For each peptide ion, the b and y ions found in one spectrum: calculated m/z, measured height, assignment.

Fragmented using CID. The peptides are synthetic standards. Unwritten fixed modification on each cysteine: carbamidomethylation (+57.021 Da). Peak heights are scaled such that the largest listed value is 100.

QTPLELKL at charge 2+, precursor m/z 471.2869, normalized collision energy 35
230.114,"16" b2;251.665,"1" y4++;260.197,"42" y2;327.166,"2" b3;356.734,"100" y6++;373.281,"56" y3;405.740,"52" b7++;407.258,"5" y7++;
440.250,"17" b4;502.324,"25" y4;569.293,"11" b5;615.408,"3" y5;682.377,"10" b6;712.460,"48" y6;810.472,"16" b7;813.508,"2" y7

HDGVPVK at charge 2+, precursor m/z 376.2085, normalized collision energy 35
147.113,"54" y1;246.181,"21" y2;253.093,"54" b2;253.622,"8" b5++;303.156,"8" b6++;310.115,"8" b3;343.234,"50" y3;409.183,"62" b4;
442.302,"12" y4;499.324,"100" y5;506.236,"25" b5;605.304,"96" b6;614.351,"46" y6

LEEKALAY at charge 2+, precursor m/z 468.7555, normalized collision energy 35
182.081,"40" y1;243.134,"40" b2;253.118,"21" y2;366.202,"2" y3;372.177,"5" b3;378.219,"4" b7++;437.239,"3" y4;500.271,"1" b4;
565.334,"9" y5;571.309,"3" b5;684.393,"27" b6;694.377,"100" y6;755.430,"74" b7;823.420,"10" y7

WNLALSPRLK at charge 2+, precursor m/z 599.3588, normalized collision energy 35
260.197,"2" y2;301.130,"52" b2;357.237,"1" y6++;414.214,"32" b3;416.298,"4" y3;449.298,"23" y8++;485.251,"21" b4;506.319,"17" y9++;
513.351,"46" y4;526.306,"3" b9++;685.367,"4" b6;713.467,"97" y6;782.420,"4" b7;784.504,"100" y7;897.588,"62" y8;938.521,"4" b8;
1011.631,"6" y9;1051.605,"8" b9

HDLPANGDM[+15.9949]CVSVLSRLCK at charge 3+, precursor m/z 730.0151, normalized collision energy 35
253.093,"16" b2;307.143,"2" y2;332.184,"2" y5++;366.177,"13" b3;388.726,"2" y6++;420.228,"2" y3;438.260,"2" y7++;481.776,"4" y8++;
484.201,"3" b9++;531.310,"3" y9++;534.267,"4" b5;576.329,"3" y4;611.326,"2" y10++;613.750,"2" b11++;648.310,"10" b6;657.266,"3" b12++;
663.361,"9" y5;684.843,"16" y11++;705.331,"2" b7;706.800,"2" b13++;742.357,"1" y12++;770.868,"2" y13++;776.445,"8" y6;820.358,"7" b8;
827.889,"4" y14++;863.408,"5" y15++;875.513,"5" y7;884.909,"2" b16++;911.934,"100" y16++;941.451,"7" b17++;962.545,"14" y8;967.394,"3" b9;
968.476,"52" y17++;1021.466,"7" b18++;1025.990,"30" y18++;1061.614,"2" y9;1127.424,"3" b10;1221.644,"1" y10;1313.525,"2" b12;1368.680,"2" y11

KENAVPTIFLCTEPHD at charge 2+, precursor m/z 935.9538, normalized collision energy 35
368.156,"8" y3;427.243,"1" b8++;443.225,"1" b4;497.199,"4" y4;542.293,"27" b5;598.247,"2" y5;665.311,"1" y11++;740.394,"2" b7;
758.277,"6" y6;853.478,"14" b8;869.435,"8" b15++;871.361,"8" y7;1000.546,"4" b9;1018.430,"19" y8;1113.630,"5" b10;1131.514,"2" y9;
1232.562,"2" y10;1273.661,"2" b11;1329.614,"100" y11;1374.709,"2" b12;1428.683,"4" y12;1499.720,"1" y13;1503.751,"16" b13;1613.763,"2" y14

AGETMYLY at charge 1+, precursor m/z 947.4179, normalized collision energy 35
295.165,"1" y2;359.156,"2" b4;458.229,"2" y3;490.197,"7" b5;589.269,"3" y4;653.260,"31" b6;690.317,"9" y5;766.344,"100" b7

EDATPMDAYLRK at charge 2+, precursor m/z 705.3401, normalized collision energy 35
245.077,"3" b2;303.214,"3" y2;316.114,"3" b3;416.298,"3" y3;417.162,"8" b4;497.263,"32" y8++;547.787,"11" y9++;579.361,"7" y4;
583.305,"59" y10++;632.287,"2" b11++;640.819,"13" y11++;650.398,"36" y5;760.282,"8" b7;765.425,"9" y6;896.466,"5" y7;993.519,"100" y8;
994.382,"42" b9;1094.566,"4" y9;1165.603,"2" y10;1263.567,"4" b11

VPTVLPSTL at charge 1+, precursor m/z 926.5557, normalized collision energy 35
298.176,"11" b3;397.245,"14" b4;417.234,"46" y4;510.329,"100" b5;530.318,"33" y5;607.381,"6" b6;629.387,"5" y6;694.413,"10" b7;
730.435,"2" y7;795.461,"30" b8;827.487,"9" y8

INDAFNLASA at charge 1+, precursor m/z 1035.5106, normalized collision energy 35
475.251,"5" y5;561.267,"9" b5;622.320,"6" y6;675.310,"19" b6;693.357,"1" y7;788.394,"57" b7;808.384,"4" y8;859.431,"100" b8;
922.427,"2" y9;946.463,"40" b9

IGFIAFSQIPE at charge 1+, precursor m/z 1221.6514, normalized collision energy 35
649.371,"3" b6;864.461,"24" b8;977.545,"100" b9;1074.598,"1" b10

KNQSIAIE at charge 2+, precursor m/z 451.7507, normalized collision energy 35
148.060,"34" y1;243.145,"1" b2;261.145,"28" y2;321.682,"5" b6++;332.182,"29" y3;371.204,"6" b3;378.224,"33" b7++;445.266,"2" y4;
532.298,"4" y5;571.320,"48" b5;642.357,"50" b6;755.441,"100" b7

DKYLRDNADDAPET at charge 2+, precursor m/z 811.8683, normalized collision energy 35
244.129,"4" b2;407.193,"18" b3;520.277,"26" b4;687.818,"58" b12++;690.307,"9" y12++;754.355,"72" y13++;1103.460,"100" y10;1216.544,"61" y11;
1379.607,"49" y12